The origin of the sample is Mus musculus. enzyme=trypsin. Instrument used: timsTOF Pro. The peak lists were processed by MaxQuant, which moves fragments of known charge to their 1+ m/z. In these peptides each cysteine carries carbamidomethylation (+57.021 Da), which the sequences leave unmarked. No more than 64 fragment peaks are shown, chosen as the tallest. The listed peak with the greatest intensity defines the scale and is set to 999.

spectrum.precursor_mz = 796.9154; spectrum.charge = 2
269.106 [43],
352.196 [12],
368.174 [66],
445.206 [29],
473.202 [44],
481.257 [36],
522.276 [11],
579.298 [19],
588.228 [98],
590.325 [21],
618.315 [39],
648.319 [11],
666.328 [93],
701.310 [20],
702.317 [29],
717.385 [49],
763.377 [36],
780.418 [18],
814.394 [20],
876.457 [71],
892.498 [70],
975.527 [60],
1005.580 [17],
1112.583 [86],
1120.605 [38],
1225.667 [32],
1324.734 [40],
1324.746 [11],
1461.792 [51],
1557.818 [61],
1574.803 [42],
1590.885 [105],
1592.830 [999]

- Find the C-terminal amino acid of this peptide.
  Arginine, R.

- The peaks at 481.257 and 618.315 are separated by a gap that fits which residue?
  The gap is 137.058, which matches histidine (H), residue mass 137.059.

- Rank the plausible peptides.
  MHVLHVLSCVIER [good]

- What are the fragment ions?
  269.106 → b2
368.174 → b3
481.257 → b4
590.325 → a5
618.315 → b5
717.385 → b6
763.377 → y6
876.457 → y7
975.527 → y8
1112.583 → y9
1225.667 → y10
1324.746 → y11
1461.792 → y12
1592.830 → precursor

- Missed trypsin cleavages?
  Zero missed sites.